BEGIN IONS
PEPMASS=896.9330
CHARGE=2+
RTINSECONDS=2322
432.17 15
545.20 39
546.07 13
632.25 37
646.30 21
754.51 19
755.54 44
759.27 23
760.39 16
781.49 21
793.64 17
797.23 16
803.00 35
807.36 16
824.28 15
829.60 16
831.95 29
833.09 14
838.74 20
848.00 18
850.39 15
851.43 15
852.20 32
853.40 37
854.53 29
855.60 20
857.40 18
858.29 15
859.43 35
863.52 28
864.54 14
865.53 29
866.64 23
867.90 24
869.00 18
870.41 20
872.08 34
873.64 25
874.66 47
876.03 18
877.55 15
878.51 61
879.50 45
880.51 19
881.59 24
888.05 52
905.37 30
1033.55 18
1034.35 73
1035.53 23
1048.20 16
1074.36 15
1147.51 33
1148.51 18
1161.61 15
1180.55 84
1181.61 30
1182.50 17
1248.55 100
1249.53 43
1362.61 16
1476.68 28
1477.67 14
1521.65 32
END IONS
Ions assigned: 432.17 [b4], 545.20 [y5 or b5], 632.25 [y6], 646.30 [b6], 759.27 [b7], 803.00 [y14++], 870.41 [b8-H2O], 888.05 [precursor-H2O++], 905.37 [y8], 1034.35 [y9], 1035.53 [y9 13C], 1147.51 [y10], 1148.51 [y10 13C], 1161.61 [b10], 1248.55 [y11], 1249.53 [y11 13C], 1476.68 [y13], 1477.67 [y13 13C], 1521.65 [b14]
Top candidate: MGKDITLEC[+57.0215]ISSGEPR
Estimated probability: 99%
Mods: carbamidomethylation on C9 | Monoisotopic mass: 1791.8495 Da | Precursor mass error: +1.1 ppm | Share of listed intensity explained: 37% | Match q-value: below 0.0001

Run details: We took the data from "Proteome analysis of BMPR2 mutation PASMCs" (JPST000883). The sample derives from Mus musculus. Recorded for this sample: material: pulmonary artery smooth muscle cells; treatment: hypoxia. enzyme=trypsin. The experiment used Orbitrap Fusion ETD as its mass spectrometer. Fragment m/z values are accurate only to about 0.5.